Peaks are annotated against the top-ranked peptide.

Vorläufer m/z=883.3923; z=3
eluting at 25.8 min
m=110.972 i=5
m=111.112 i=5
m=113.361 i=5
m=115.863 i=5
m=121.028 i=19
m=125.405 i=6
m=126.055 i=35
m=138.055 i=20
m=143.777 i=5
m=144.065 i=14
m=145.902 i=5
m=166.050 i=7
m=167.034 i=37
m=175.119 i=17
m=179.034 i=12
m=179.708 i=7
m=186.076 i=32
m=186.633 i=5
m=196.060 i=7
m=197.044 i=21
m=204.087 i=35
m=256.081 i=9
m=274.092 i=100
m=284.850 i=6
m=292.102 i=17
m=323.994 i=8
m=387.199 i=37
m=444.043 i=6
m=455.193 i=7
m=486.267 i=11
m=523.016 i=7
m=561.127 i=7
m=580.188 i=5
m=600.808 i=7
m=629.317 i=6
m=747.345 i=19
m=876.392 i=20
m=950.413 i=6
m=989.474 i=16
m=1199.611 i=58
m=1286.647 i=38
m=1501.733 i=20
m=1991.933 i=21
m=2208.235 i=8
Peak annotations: {"175.119": "y1", "387.199": "y3", "486.267": "y4", "747.345": "y6", "876.392": "y7", "989.474": "y8", "1199.611": "y10", "1286.647": "y11", "1501.733": "y13", "138.055": "ox HexNAc fragment", "144.065": "ox HexNAc fragment", "186.076": "ox HexNAc-H2O", "204.087": "ox HexNAc", "274.092": "ox NeuAc-H2O", "292.102": "ox NeuAc", "1991.933": "Y0"}
Suggested sequence: SGGSTTSQSPLLETC[Carbamidomethyl]VPDR with O-linked sugar of composition HexNAc1Hex1NeuAc1 (+656.228 Da) (unlocalised)
Chance of being right: 90%
Neutral mass: 2647.155 Da

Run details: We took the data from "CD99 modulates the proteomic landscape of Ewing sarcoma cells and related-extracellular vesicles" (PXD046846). Organism of origin: Homo sapiens. Sample conditions: strain: TC-71; material: extracellular vesicles from cell culture medium; health: Ewing sarcoma; medium: IMDM with 10% vesicle-depleted fetal bovine serum; time: 24 h conditioning; extract: RIPA lysate, tryptic digest. enzyme=trypsin. The instrument was Q Exactive.